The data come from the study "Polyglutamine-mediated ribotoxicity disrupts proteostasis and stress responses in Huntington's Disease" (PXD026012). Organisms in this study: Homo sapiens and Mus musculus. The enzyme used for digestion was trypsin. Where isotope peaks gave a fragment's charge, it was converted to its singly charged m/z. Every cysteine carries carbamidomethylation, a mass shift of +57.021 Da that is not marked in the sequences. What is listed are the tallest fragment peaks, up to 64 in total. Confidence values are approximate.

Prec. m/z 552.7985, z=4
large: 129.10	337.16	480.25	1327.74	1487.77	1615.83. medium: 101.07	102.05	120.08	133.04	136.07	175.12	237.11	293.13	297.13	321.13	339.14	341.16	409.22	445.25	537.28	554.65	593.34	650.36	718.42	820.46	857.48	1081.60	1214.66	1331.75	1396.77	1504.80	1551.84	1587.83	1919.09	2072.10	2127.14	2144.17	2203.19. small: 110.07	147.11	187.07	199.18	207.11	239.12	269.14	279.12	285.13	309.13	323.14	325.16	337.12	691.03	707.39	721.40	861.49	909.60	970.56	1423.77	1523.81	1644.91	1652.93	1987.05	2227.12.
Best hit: M[Oxidation]IVRVTNRDIICQIAYAR
Chance of being right: 0.90
Other candidates: none
Formula: C94H162N30O27S2 | Backbone bonds with an ion: 7 of 17 | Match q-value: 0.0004 | Neutral mass: 2207.165 Da
Annotation:
175.12,y_1+
409.22,y_3+
480.25,y_4+
593.34,y_5+
721.40,y_6+
1214.66,b_10+
1327.74,b_11+
1487.77,b_12+
1615.83,b_13+
1551.84,b_13-CH4SO+
1587.83,a_13+
101.07,immonium Q
133.04,immonium C(cam)
136.07,immonium Y